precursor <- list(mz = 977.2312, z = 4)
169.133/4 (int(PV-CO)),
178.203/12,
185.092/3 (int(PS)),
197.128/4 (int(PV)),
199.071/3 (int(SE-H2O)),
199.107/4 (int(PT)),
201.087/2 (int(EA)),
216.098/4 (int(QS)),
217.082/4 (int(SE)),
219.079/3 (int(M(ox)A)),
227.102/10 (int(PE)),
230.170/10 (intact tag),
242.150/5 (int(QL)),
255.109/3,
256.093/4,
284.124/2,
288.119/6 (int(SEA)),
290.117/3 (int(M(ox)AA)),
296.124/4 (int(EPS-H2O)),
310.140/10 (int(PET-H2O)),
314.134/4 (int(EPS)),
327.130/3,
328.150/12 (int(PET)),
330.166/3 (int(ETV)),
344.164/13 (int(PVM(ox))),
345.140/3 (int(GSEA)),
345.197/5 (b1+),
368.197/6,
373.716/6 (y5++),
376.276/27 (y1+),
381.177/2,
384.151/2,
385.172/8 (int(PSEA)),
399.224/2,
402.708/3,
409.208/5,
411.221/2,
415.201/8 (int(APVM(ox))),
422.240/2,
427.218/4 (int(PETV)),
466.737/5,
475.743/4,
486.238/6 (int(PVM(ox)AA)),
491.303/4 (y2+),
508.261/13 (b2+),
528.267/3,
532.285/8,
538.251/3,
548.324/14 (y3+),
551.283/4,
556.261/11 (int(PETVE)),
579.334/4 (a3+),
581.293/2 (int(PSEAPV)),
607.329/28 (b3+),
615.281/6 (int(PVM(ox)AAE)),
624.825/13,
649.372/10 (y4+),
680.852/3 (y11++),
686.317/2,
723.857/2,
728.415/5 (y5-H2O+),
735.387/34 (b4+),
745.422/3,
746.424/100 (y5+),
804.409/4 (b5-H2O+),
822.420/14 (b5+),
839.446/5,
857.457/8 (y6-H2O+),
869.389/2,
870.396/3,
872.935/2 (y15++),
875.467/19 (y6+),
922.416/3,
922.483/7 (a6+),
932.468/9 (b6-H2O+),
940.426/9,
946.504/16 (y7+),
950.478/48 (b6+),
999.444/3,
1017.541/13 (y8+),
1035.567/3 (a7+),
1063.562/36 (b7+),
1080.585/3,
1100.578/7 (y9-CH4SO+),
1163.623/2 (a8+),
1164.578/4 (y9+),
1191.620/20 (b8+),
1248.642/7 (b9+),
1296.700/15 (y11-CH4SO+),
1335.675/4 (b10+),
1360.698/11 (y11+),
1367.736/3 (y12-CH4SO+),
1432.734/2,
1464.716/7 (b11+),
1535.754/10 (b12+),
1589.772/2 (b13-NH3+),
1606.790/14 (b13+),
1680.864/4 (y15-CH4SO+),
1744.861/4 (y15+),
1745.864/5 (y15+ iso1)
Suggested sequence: (tmt)-DYVQSQLQGSEAAPETVEPSEAPVM(ox)AAEPTGDK(tmt) (confidence 99%)
Mass error: +0.7 ppm
Explained intensity: 85%
Bond coverage: 24 of 32
Protein match: Thioredoxin domain-containing protein 5 (Txndc5, Q91W90)
Residues: 274-306
Measured neutral mass: 3904.896 Da

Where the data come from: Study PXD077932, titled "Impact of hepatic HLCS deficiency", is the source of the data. Taxon: Mus musculus. Protease for the digest: trypsin. Mass spectrometer: Orbitrap Fusion Lumos. Fragmentation method: HCD.